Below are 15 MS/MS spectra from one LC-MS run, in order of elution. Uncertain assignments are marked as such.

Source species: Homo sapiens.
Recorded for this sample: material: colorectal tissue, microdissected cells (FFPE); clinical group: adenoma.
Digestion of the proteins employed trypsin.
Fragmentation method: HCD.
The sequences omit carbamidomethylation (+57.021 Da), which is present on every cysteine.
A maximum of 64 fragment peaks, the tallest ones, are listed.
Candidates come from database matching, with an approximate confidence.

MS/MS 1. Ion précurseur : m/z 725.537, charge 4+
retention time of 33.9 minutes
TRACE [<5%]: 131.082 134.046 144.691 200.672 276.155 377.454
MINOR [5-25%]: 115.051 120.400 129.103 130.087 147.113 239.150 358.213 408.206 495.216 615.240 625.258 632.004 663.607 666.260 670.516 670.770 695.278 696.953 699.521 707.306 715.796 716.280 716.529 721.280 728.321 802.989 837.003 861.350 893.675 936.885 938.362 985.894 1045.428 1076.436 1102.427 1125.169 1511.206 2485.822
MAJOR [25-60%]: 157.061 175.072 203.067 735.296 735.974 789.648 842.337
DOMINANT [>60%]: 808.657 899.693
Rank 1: SDN(deam)GTGYDTDSSQDSRDRGNSCDSSSK (0.90)
Order taken from the database: S1-D2, T9-D10, S11-D14, S15-D23
Fragment matches: 129.103 y1-H2O, 130.087 y1-NH3, 147.113 y1, 175.072 a2, 203.067 b2, 408.206 y4, 696.953 y19^3, 721.280 parent-NH3^4, 728.321 y13^2, 735.296 y20^3, 789.648 y21^3, 808.657 y22^3, 842.337 y23^3, 861.350 y24^3, 899.693 y25^3, 936.885 y17^2, 985.894 y18-NH3^2, 1102.427 y20^2

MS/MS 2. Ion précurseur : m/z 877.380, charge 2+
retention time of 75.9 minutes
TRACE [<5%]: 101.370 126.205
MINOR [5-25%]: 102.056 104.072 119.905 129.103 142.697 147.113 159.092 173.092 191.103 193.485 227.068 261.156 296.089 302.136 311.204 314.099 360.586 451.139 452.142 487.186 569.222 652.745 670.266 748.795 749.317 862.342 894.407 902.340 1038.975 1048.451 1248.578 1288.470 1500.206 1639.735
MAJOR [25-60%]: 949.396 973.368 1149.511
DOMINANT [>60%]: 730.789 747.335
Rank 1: EN(deam)SSSVTVSDPEMENK (0.90)
Order taken from the database: E1-S5, T7-V8, S9-D10, P11-E14
Fragment matches: 102.056 a1, 129.103 y1-H2O, 147.113 y1, 227.068 b2-H2O, 261.156 y2, 302.136 int. VSD, 314.099 b3-H2O, 487.186 int. PEME, 747.335 y6, 949.396 y8, 1149.511 y10, 1248.578 y11

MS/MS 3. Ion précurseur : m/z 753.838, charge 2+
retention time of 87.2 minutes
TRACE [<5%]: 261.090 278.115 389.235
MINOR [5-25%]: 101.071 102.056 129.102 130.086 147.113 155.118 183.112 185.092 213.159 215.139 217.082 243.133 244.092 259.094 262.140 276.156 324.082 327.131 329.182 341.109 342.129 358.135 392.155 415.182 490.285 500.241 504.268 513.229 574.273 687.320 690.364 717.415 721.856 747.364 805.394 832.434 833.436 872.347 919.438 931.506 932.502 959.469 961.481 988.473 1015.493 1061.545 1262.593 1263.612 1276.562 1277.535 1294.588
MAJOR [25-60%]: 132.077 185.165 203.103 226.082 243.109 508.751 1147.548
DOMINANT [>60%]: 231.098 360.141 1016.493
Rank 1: TEEMPNDSVLEN(deam)K (0.99)
Order taken from the database: T1-E2, S8-V9, L10-E11
Fragment matches: 102.056 immonium E, 129.102 y1-H2O, 130.086 y1-NH3, 147.113 y1, 185.165 int. VL-CO, 203.103 a2, 213.159 int. VL, 215.139 int. LE-CO, 231.098 b2, 243.133 int. LE, 259.094 int. EE, 261.090 int. EM, 262.140 y2, 327.131 int. PND, 342.129 b3-H2O, 360.141 b3, 500.241 y9-NH3^2, 504.268 y4, 508.751 y9^2, 513.229 int. PNDSV, 574.273 y10^2, 690.364 y6, 805.394 y7, 919.438 y8, 1016.493 y9, 1276.562 y11
Probable co-eluting peptide: NQDSEVDGGITLEK/2 at m/z 752.86, with 243.109 b2, 276.156 y2, 358.135 b3, 490.285 y4, 717.415 y7, 931.506 y9

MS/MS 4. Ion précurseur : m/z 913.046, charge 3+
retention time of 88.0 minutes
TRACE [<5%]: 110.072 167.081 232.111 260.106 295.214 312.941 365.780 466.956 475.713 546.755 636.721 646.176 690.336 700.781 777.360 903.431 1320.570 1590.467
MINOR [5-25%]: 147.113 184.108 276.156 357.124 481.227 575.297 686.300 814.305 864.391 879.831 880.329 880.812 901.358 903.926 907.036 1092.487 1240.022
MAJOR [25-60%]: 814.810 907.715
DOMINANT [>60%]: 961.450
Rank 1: QMNENSVTHCSENNMPSSDLADEK (0.90)
Order taken from the database: Q1-M2, N3-E12, L20-D22
Fragment matches: 110.072 immonium H, 147.113 y1, 232.111 a2, 260.106 b2, 276.156 y2, 357.124 b3-NH3, 481.227 y9^2, 546.755 y10^2, 575.297 y5, 690.336 y6, 777.360 y7, 814.305 b14-H2O^2, 814.810 b14-NH3^2, 864.391 y8, 879.831 b15-H2O^2, 880.329 b15-NH3^2, 907.036 parent-H2O^3, 961.450 y9, 1092.487 y10, 1320.570 y12

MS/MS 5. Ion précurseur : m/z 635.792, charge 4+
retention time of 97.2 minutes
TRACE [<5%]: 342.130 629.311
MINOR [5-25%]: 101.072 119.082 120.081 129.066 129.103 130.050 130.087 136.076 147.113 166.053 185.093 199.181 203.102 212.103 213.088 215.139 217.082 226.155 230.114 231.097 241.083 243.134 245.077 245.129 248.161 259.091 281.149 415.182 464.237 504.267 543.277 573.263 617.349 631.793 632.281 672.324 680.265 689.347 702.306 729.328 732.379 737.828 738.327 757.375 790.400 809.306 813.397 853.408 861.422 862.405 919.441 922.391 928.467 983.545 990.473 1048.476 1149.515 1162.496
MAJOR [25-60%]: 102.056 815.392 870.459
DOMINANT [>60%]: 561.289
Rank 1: KPFMLDEEGDTQTEETQPSETK (0.99)
Order taken from the database: K1-P2, F3-M4, G9-D10, S19-E20
Fragment matches: 101.072 immonium Q, 102.056 immonium E, 120.081 immonium F, 129.103 y1-H2O, 130.087 y1-NH3, 147.113 y1, 185.093 int. PS, 203.102 int. TE-CO, 212.103 int. TQ-H2O, 213.088 int. TE-H2O, 217.082 int. DT, 226.155 b2, 230.114 int. TQ, 231.097 int. TE, 241.083 int. EE-H2O, 245.077 int. DE, 245.129 int. PF, 248.161 y2, 259.091 int. EE, 281.149 y5^2, 415.182 int. PSET, 464.237 y4, 504.267 b4, 543.277 y5-H2O, 561.289 y5, 617.349 b5, 632.281 b11^2, 672.324 y6-NH3, 689.347 y6, 732.379 b6, 737.828 b13-H2O^2, 738.327 b13-NH3^2, 790.400 y7, 861.422 b7, 919.441 y8, 990.473 b8, 1048.476 y9, 1149.515 y10, 1162.496 b10

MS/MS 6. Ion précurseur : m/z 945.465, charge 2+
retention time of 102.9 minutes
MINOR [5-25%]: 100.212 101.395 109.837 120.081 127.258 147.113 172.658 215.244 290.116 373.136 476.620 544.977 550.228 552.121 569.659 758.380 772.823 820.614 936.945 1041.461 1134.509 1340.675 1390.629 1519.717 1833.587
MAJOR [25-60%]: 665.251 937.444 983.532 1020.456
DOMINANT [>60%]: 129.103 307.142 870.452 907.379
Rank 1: KLEEEQIILEDQN(deam)CK (0.90); KLEEEQIILEDQ(deam)NCK (0.10)
The site of the modification is ambiguous.
Order taken from the database: K1-E3, E5-I7, L9-E10, Q12-N13
Fragment matches for the first candidate: 129.103 y1-H2O, 147.113 y1, 290.116 y2-NH3, 307.142 y2, 373.136 int. EDQ, 550.228 y4, 665.251 y5, 870.452 b7, 907.379 y7, 936.945 parent-NH3^2, 983.532 b8, 1020.456 y8, 1340.675 b11, 1390.629 y11, 1519.717 y12

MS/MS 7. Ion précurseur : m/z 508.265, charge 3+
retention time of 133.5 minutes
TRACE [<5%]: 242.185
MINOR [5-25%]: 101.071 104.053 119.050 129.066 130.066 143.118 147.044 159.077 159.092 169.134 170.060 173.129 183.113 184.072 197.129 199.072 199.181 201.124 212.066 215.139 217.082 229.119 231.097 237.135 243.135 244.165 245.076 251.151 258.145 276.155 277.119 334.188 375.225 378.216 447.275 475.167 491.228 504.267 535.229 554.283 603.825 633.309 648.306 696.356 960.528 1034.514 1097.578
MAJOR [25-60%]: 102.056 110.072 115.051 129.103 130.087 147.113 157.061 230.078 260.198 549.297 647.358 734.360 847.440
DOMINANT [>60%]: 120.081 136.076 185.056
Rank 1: NN(deam)PVHLITEEDLK (0.65); N(deam)NPVHLITEEDLK (0.30)
The site of the modification is ambiguous.
Fragment matches for the first candidate: 102.056 immonium E, 110.072 immonium H, 129.103 y1-H2O, 130.087 y1-NH3, 147.113 y1, 212.066 b2-H2O, 230.078 b2, 242.185 y2-H2O, 260.198 y2, 334.188 int. PVH, 375.225 y3, 447.275 int. PVHL, 475.167 int. TEED, 504.267 y4, 549.297 y9^2, 633.309 y5, 647.358 y11^2, 696.356 y12-NH3^2, 734.360 y6, 847.440 y7, 960.528 y8, 1097.578 y9

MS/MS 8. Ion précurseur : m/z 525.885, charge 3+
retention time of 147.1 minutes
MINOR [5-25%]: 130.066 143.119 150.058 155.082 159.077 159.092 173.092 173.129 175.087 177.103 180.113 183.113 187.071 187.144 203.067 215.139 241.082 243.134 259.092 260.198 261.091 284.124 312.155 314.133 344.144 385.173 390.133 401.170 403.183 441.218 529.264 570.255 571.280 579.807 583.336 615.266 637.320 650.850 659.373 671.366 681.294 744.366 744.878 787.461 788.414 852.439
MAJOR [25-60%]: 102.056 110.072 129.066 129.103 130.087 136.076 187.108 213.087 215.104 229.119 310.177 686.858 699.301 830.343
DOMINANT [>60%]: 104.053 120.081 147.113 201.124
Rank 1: N(deam)SVTPDMMEEMYK (0.99)
Order taken from the database: N1-S2, V3-T4, P5-D6
Fragment matches: 102.056 immonium E, 104.053 immonium M, 129.103 y1-H2O, 130.087 y1-NH3, 136.076 immonium Y, 147.113 y1, 203.067 b2, 284.124 b3-H2O, 310.177 y2, 314.133 int. TPD, 385.173 b4-H2O, 390.133 int. MEE, 403.183 b4, 441.218 y3, 570.255 y4, 615.266 b6, 681.294 y5-H2O, 699.301 y5, 830.343 y6

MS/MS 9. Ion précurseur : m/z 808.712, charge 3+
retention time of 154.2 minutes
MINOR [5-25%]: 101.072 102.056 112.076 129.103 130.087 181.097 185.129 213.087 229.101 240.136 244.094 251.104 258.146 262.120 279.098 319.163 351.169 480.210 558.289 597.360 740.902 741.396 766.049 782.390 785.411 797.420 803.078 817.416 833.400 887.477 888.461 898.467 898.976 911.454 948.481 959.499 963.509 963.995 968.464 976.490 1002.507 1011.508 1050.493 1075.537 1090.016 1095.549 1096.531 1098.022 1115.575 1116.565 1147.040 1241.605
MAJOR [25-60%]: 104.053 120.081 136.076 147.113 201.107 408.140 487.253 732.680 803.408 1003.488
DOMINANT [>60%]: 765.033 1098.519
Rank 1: MPPYDEQTQAFIDAAQEARN(deam)K (0.70); MPPYDEQTQAFIDAAQ(deam)EARNK (0.15)
The site of the modification is ambiguous.
Fragment matches for the first candidate: 101.072 immonium Q, 102.056 immonium E, 104.053 immonium M, 120.081 immonium F, 129.103 y1-H2O, 130.087 y1-NH3, 136.076 immonium Y, 147.113 y1, 201.107 a2, 229.101 b2, 408.140 int. YDE, 732.680 y19^3, 765.033 y20^3, 782.390 y14^2, 817.416 y7, 888.461 y8, 968.464 y17^2, 1003.488 y9, 1090.016 y19-NH3^2, 1098.519 y19^2, 1116.565 y10, 1147.040 y20^2

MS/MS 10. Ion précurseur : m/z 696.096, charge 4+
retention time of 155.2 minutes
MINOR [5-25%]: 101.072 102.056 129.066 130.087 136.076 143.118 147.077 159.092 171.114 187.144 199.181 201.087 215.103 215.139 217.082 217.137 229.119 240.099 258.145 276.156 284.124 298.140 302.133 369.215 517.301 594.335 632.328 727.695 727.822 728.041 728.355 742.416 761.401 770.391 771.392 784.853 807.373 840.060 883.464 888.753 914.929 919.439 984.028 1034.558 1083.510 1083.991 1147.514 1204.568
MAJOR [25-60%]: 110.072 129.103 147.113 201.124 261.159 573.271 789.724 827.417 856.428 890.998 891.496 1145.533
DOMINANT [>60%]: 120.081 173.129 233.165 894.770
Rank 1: VN(deam)SLGETAERLIQSHPESAEDLQEK (0.90)
Order taken from the database: G5-E6, T7-H15, P16-E17, S18-E20, L22-Q23
Fragment matches: 101.072 immonium Q, 102.056 immonium E, 110.072 immonium H, 129.103 y1-H2O, 130.087 y1-NH3, 147.113 y1, 215.103 b2, 258.145 y2-H2O, 276.156 y2, 284.124 b3-H2O, 302.133 b3, 517.301 y4, 573.271 y10^2, 632.328 y5, 727.695 y19^3, 789.724 y21^3, 827.417 y22^3, 856.428 y23^3, 894.770 y24^3, 919.439 y8, 1145.533 y10

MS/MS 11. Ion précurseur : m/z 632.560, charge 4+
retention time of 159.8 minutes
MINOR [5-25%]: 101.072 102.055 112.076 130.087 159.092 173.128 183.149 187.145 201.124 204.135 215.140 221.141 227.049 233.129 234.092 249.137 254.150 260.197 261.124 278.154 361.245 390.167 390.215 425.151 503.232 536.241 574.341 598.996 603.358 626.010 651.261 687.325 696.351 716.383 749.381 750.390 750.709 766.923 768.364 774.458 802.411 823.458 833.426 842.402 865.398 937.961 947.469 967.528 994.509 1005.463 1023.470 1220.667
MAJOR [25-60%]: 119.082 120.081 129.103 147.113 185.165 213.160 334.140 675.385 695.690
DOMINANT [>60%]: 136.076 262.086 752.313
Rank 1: TCYPLESRPSLSLGTITDEEMK (0.90)
Order taken from the database: T1-C2, P4-L13, G14-T15
Fragment matches: 102.055 immonium E, 129.103 y1-H2O, 130.087 y1-NH3, 136.076 immonium Y, 147.113 y1, 173.128 int. SL-CO, 187.145 int. TI-CO, 201.124 int. SL, 215.140 int. TI, 234.092 a2, 261.124 y2-NH3, 262.086 b2, 278.154 y2, 390.167 y3-NH3, 425.151 b3, 503.232 y9-H2O^2, 536.241 y4, 651.261 y5, 687.325 b12-H2O^2, 752.313 y6, 865.398 y7, 937.961 y17-H2O^2, 994.509 y18-H2O^2, 1005.463 y9-H2O, 1023.470 y9

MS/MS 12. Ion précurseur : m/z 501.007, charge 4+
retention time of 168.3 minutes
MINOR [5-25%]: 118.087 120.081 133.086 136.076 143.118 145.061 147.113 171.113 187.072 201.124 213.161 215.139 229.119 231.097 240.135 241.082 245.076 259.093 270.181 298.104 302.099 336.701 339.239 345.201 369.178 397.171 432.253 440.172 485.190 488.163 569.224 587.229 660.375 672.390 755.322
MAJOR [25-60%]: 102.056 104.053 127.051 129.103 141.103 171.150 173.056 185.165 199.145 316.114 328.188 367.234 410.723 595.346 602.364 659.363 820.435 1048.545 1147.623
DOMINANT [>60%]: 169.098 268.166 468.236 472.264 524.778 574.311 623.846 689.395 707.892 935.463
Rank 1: GDEEGVPAVVIDMSGLREK (0.99)
Order taken from the database: G1-D2, E4-G5, G15-L16, R17-E18
Fragment matches: 102.056 immonium E, 104.053 immonium M, 129.103 y1-H2O, 141.103 int. PA-CO, 143.118 int. AV-CO, 145.061 a2, 147.113 y1, 169.098 int. PA, 171.113 int. AV, 171.150 int. VV-CO, 173.056 b2, 185.165 int. VI-CO, 187.072 int. EG, 199.145 int. VV, 201.124 int. ID-CO, 213.161 int. VI, 229.119 int. ID, 231.097 int. EE-CO, 241.082 int. EE-H2O, 245.076 int. DE, 259.093 int. EE, 268.166 int. VPA, 270.181 int. AVV, 298.104 int. EEG-H2O, 302.099 b3, 316.114 int. EEG, 328.188 int. VID, 345.201 y6^2, 367.234 int. VPAV, 410.723 y7^2, 432.253 y3, 468.236 y8^2, 472.264 y13^3, 488.163 b5, 524.778 y9^2, 569.224 b6-H2O, 574.311 y10^2, 587.229 b6, 595.346 int. PAVVID, 602.364 y5, 623.846 y11^2, 659.363 y12^2, 689.395 y6, 707.892 y13^2, 755.322 b8, 820.435 y7, 935.463 y8, 1048.545 y9, 1147.623 y10

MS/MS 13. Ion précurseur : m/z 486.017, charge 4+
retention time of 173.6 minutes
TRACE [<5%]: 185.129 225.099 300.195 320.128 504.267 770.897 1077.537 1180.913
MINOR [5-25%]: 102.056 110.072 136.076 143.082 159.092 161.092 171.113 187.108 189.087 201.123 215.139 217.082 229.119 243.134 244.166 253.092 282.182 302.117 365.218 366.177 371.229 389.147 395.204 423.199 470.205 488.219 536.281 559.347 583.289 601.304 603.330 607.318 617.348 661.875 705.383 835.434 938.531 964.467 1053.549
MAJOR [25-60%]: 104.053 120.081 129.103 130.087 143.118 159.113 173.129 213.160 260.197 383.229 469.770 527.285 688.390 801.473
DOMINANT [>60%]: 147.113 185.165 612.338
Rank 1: VISTMSVGIDHLALDEIK (0.99)
Order taken from the database: V1-I2, G8-I9, D15-E16
Fragment matches: 102.056 immonium E, 104.053 immonium M, 110.072 immonium H, 129.103 y1-H2O, 130.087 y1-NH3, 143.118 int. GI-CO, 147.113 y1, 159.113 int. SV-CO, 161.092 int. ST-CO, 171.113 int. GI, 173.129 int. IS-CO, 185.129 int. LA, 185.165 a2, 187.108 int. SV, 189.087 int. ST, 201.123 int. IS, 213.160 b2, 215.139 int. EI-CO, 225.099 int. DH-CO, 229.119 int. ID, 243.134 int. EI, 253.092 int. DH, 260.197 y2, 282.182 b3-H2O, 300.195 b3, 302.117 int. STM-H2O, 320.128 int. STM, 366.177 int. IDH, 371.229 y3-H2O, 383.229 b4-H2O, 423.199 int. GIDH, 469.770 y8^2, 504.267 y4, 527.285 y9^2, 601.304 b6-H2O, 603.330 y11-H2O^2, 612.338 y11^2, 617.348 y5, 661.875 y12^2, 688.390 y6, 705.383 y13^2, 770.897 y14^2, 801.473 y7, 938.531 y8, 1053.549 y9

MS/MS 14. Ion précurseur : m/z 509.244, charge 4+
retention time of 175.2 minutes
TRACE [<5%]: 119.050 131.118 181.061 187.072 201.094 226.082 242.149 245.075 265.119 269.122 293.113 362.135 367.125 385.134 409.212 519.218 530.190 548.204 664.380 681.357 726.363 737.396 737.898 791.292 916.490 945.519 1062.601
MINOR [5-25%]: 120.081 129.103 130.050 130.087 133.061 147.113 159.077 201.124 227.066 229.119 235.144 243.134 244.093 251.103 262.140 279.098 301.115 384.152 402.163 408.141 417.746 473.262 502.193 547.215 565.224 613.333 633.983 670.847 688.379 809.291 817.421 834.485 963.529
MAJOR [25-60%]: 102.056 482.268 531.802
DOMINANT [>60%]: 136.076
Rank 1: DQGTYEDYVEGLRVFDK (0.99)
Order taken from the database: D1-Q2, G11-L12, R13-V14
Fragment matches: 102.056 immonium E, 120.081 immonium F, 129.103 y1-H2O, 130.087 y1-NH3, 136.076 immonium Y, 147.113 y1, 159.077 int. GT, 187.072 int. EG, 201.124 int. VE-CO, 226.082 b2-H2O, 227.066 b2-NH3, 229.119 int. VE, 244.093 b2, 245.075 int. ED, 251.103 int. DY-CO, 262.140 y2, 265.119 int. TY, 279.098 int. DY, 293.113 int. YE, 301.115 b3, 384.152 b4-H2O, 385.134 b4-NH3, 402.163 b4, 408.141 int. YED, 409.212 y3, 417.746 y7^2, 473.262 y8-H2O^2, 482.268 y8^2, 531.802 y9^2, 547.215 b5-H2O, 548.204 b5-NH3, 565.224 b5, 613.333 y10^2, 664.380 y5, 670.847 y11^2, 726.363 y12-H2O^2, 791.292 b7-H2O, 809.291 b7, 834.485 y7, 945.519 y8-H2O, 963.529 y8, 1062.601 y9

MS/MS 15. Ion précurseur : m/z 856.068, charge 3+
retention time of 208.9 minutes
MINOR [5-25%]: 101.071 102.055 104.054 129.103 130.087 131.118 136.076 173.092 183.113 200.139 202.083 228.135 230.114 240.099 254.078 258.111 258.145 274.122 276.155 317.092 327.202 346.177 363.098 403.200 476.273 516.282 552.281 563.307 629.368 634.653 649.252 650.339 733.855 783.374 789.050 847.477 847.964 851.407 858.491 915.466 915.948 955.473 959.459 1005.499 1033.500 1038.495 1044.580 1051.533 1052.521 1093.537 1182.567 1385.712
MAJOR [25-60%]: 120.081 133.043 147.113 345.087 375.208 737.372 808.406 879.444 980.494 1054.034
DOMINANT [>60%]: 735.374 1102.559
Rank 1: N(deam)SCPPTSELLGTSDRLFWEPMK (0.90)
Order taken from the database: N1-S2, T6-L10, G11-E19, P20-M21
Fragment matches: 102.055 immonium E, 104.054 immonium M, 120.081 immonium F, 129.103 y1-H2O, 130.087 y1-NH3, 133.043 immonium C(cam), 147.113 y1, 345.087 b3-H2O, 363.098 b3, 375.208 y3, 733.855 y12^2, 735.374 y19^3, 1005.499 y17^2, 1054.034 y18^2, 1102.559 y19^2, 1182.567 y20^2
Probable co-eluting peptide: LCYVALDFEQEM(ox)ATAASSSSLEK/3 at m/z 856.06, with 274.122 b2, 276.155 y2, 476.273 y4, 563.307 y5, 650.339 y6, 737.372 y7, 808.406 y8, 879.444 y9, 980.494 y10, 1051.533 y11